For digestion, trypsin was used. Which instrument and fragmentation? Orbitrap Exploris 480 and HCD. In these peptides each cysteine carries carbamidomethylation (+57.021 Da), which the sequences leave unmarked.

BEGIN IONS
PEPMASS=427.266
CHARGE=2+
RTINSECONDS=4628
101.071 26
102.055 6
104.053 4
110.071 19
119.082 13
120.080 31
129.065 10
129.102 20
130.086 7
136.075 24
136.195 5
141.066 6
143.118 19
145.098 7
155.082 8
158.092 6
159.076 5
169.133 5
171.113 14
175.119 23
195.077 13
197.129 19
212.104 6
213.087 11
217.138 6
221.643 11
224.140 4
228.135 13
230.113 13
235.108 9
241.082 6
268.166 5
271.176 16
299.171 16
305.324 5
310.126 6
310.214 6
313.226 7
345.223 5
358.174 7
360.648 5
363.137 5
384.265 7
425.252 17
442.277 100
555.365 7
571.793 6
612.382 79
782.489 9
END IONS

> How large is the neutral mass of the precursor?
Neutral mass: 852.517 Da; formula: (m/z − 1.00728) × 2.

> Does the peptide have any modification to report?
None to report.

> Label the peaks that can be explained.
175.119 [y1+ +R], 345.223 [y3+ +GL], 442.277 [y4+ +P], 221.643 [y4++], 555.365 [y5+ +L], 612.382 [y6+ +G], 782.489 [y8+ +GL], 129.065 [b2+ +AG], 299.171 [b4+ +LG], 158.092 [y1-NH3+], 271.176 [y2-NH3+], 425.252 [y4-NH3+], 224.140 [b3-H2O+], 101.071 [a2+], 143.118 [internal GL-CO], 155.082 [internal PG], 171.113 [internal GL], 228.135 [internal GLG], 268.166 [internal GLP]

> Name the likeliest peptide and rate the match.
AGLGLPGLR [almost certain, 99%]

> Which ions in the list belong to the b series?
b2 and b4.

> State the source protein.
NAD(P)/FAD-dependent oxidoreductase (Rmet_1600, Q1LMZ3), residues 264 to 272.

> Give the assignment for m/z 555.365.
What appears at m/z 555.365 is y5+, namely the last 5 residues (LPGLR), charge 1+.